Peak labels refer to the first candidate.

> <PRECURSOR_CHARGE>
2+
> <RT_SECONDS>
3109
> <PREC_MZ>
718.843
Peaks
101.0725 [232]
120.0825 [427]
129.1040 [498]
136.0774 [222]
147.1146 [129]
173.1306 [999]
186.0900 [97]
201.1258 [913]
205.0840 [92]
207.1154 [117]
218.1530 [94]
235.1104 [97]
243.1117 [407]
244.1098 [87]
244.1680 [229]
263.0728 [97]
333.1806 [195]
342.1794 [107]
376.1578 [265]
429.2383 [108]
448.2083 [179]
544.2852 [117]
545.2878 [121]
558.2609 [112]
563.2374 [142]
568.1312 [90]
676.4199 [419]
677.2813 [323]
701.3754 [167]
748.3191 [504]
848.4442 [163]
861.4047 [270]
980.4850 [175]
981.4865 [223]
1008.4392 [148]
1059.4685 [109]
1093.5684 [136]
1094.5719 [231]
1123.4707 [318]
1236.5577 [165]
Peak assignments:
205.08 y2
333.18 y3
448.21 y4
563.24 y5
677.28 y6
748.32 y7
861.40 y8
1008.44 y9
1123.47 y10
1236.56 y11
201.13 b2
429.24 b4
1059.47 y10-CH4SO
558.26 b5-H2O
173.13 a2
186.09 int. AN
263.07 int. DM(+15.99)
376.16 int. LDM(+15.99)
Match: SLLDM(+15.99)LANDDKGE
Reliability: 0.99
Calculated monoisotopic mass: 1435.6501 Da | Bonds covered: 10 of 12 | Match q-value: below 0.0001 | Observed mass: 1435.671 Da

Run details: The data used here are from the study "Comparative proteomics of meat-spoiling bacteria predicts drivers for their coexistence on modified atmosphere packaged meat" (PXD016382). Sample details: material: bacterial cells; medium: meat simulation medium; time: exponential growth phase. The protein sample was treated with trypsin for digestion. Peptides were fragmented with HCD and the spectra were recorded on Q Exactive HF-X.